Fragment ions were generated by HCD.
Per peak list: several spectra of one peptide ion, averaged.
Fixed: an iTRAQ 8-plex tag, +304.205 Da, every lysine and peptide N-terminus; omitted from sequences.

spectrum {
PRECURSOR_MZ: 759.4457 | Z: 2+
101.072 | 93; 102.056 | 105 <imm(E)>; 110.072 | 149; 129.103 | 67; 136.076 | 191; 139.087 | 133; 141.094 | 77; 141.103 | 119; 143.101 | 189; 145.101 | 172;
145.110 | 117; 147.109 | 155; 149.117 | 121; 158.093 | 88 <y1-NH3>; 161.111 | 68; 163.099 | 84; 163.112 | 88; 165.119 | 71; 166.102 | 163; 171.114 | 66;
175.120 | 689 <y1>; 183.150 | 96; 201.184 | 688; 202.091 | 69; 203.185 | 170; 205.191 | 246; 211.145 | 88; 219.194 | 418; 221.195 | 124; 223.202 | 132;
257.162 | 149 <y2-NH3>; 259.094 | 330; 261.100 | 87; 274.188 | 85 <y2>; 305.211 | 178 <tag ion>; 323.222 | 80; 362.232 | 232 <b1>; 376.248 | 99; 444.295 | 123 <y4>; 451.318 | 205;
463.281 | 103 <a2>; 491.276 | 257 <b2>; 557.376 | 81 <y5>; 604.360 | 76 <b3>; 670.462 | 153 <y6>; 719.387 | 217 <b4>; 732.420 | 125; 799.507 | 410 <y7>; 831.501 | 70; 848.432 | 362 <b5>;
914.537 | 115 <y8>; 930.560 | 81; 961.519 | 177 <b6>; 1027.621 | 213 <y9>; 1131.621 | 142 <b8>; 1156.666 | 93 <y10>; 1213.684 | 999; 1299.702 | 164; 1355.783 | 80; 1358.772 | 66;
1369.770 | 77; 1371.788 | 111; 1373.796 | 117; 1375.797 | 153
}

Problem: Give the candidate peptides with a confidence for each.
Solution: GELDEIIGIVR
Confidence: 99%
Other contenders: n/a

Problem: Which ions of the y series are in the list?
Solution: y1, y2, y4, y5, y6, y7, y8, y9 and y10.